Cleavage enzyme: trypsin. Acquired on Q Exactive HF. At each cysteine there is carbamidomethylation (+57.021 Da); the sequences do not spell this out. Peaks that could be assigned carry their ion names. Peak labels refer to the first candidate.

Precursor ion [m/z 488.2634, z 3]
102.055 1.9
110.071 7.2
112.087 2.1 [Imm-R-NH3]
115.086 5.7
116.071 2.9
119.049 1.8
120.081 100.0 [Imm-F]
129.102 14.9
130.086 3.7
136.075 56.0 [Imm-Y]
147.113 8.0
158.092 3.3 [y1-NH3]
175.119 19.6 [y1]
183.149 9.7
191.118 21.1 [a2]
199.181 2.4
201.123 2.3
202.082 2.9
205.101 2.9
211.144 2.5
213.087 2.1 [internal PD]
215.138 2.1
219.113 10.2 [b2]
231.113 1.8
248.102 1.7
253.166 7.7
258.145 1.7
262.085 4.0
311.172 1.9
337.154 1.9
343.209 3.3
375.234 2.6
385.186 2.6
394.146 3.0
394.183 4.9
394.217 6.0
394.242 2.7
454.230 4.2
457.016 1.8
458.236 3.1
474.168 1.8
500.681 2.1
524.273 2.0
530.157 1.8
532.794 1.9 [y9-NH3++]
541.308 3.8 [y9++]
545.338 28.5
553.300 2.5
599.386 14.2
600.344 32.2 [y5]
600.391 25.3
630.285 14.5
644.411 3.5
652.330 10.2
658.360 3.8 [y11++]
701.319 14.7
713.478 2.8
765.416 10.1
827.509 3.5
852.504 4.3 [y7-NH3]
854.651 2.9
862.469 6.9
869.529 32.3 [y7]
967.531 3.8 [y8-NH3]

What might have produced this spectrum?
FAYPDLRPTQVR
Chance of being right: 0.95
Next best: n/a